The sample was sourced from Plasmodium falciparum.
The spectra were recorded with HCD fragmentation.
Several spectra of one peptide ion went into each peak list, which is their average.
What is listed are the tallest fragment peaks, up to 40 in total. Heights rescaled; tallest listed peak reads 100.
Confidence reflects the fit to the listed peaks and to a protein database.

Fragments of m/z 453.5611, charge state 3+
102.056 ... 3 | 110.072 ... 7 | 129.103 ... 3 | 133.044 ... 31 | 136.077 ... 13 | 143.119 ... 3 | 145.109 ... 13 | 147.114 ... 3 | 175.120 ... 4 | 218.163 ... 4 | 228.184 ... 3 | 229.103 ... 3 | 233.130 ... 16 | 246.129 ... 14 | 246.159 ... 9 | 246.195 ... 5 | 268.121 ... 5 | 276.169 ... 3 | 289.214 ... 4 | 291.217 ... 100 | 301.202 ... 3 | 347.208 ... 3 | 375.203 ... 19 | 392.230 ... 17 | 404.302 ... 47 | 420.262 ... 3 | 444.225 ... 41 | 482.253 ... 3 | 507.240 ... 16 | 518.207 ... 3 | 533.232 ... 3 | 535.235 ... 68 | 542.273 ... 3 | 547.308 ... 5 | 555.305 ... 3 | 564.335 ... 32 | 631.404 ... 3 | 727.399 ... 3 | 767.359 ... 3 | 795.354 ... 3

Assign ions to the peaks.
291.217: y1 | 404.302: y2 | 564.335: y3 | 727.399: y4 | 246.159: b1 | 375.203: b2 | 535.235: b3 | 795.354: b5 | 547.308: y3-NH3 | 218.163: a1 | 347.208: a2 | 507.240: a3 | 767.359: a5 | 102.056: imm(E) | 133.044: imm(C(cam)) | 136.077: imm(Y) | 145.109: cleaved tag

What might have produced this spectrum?
* (itraq4)-TEC(cam)PYC(cam)IK(itraq4) (prob. 0.99)

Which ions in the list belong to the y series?
y1, y2, y3 and y4.

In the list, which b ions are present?
b1, b2, b3 and b5.

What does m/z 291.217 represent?
m/z: 291.217 | Ion: y1 | Description: the last residue (K), charge 1+